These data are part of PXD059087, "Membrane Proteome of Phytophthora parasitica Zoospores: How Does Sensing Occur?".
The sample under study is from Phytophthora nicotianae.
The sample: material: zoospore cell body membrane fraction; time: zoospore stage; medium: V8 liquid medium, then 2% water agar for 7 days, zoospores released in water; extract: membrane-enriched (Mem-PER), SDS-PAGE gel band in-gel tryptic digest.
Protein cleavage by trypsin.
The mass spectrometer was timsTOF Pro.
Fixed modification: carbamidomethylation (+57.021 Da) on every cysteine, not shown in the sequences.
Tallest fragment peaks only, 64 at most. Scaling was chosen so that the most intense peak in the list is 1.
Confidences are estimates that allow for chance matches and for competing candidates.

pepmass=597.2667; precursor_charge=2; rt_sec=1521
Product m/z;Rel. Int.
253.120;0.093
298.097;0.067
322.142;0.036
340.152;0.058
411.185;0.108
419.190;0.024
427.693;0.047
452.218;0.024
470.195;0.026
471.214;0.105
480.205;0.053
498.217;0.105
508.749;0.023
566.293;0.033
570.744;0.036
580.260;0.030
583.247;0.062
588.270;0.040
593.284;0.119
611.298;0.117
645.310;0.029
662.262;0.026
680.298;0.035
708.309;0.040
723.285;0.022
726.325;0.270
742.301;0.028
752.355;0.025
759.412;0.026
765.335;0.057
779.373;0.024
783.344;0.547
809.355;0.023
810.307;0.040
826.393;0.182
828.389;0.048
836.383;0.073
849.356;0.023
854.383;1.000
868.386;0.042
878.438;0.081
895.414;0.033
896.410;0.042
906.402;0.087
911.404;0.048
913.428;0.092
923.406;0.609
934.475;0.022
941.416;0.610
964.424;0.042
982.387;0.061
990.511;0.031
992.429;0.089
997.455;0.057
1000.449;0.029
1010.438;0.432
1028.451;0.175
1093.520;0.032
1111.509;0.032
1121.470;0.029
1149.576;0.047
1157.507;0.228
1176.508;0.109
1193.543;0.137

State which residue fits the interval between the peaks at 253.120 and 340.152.
The gap equals 87.032 and corresponds to serine (S), which has a residue mass of 87.032.

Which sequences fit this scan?
* CHLSIDGASSF - 0.99

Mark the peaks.
253.12 y2, 298.10 b2, 322.14 y3-H2O, 340.15 y3, 411.19 b3, 427.69 b8++, 471.21 b9++, 480.21 b4-H2O, 498.22 b4, 583.25 y6, 588.27 precursor-H2O++, 593.28 b5-H2O, 611.30 b5, 708.31 b6-H2O, 726.33 b6, 765.34 b7-H2O, 783.34 b7, 826.39 a8, 836.38 b8-H2O, 854.38 b8, 878.44 y9-H2O, 913.43 a9, 923.41 b9-H2O, 941.42 b9, 1000.45 a10, 1010.44 b10-H2O, 1028.45 b10

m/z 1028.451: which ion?
The ion b10 gives the peak at m/z 1028.451; it corresponds to the first 10 residues (CHLSIDGASS), charge 1+.